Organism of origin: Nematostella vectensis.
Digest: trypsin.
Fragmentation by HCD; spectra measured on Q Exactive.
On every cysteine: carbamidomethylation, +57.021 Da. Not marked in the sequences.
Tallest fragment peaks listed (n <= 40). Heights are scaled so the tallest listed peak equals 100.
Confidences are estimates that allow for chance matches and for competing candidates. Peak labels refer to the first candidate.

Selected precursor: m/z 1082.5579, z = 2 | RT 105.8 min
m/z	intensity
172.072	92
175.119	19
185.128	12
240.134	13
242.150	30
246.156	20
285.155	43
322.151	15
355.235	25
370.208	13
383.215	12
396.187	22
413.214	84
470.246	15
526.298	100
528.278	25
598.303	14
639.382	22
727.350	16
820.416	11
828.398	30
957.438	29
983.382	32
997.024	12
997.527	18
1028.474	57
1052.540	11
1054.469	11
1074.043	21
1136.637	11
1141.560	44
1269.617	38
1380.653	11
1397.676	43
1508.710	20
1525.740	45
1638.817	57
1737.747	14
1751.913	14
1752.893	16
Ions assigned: 175.119 y(1) +R; 246.156 y(2) +A; 383.215 y(3) +H; 470.246 y(4) +S; 598.303 y(5) +Q; 727.350 y(6) +E; 828.398 y(7) +T; 957.438 y(8) +E; 1028.474 y(9) +A; 1141.560 y(10) +L; 1269.617 y(11) +Q; 1397.676 y(12) +Q; 1525.740 y(13) +Q; 1638.817 y(14) +L; 1751.913 y(15) +I; 997.024 y(17)^2 +IQ; 172.072 b(1) +(+43.01)-Q; 285.155 b(2) +I; 413.214 b(3) +Q; 526.298 b(4) +I; 639.382 b(5) +L; 1136.637 b(9); 1380.653 y(12)-17; 1508.710 y(13)-17; 396.187 b(3)-17; 1074.043 p-17^2; 185.128 int. LA; 242.150 int. IQ; 355.235 int. IQI; 370.208 int. LQQ; 997.527 y(17)^2+i
Putative peptide: (+43.01)-QIQILQQQLAETEQSHAR, probability 0.90
Modified residues: carbamylation on the N-terminus; Bonds covered: 17 of 17; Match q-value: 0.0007; Organism: Nematostella vectensis; Precursor neutral mass: 2163.101 Da; Order taken from the database: none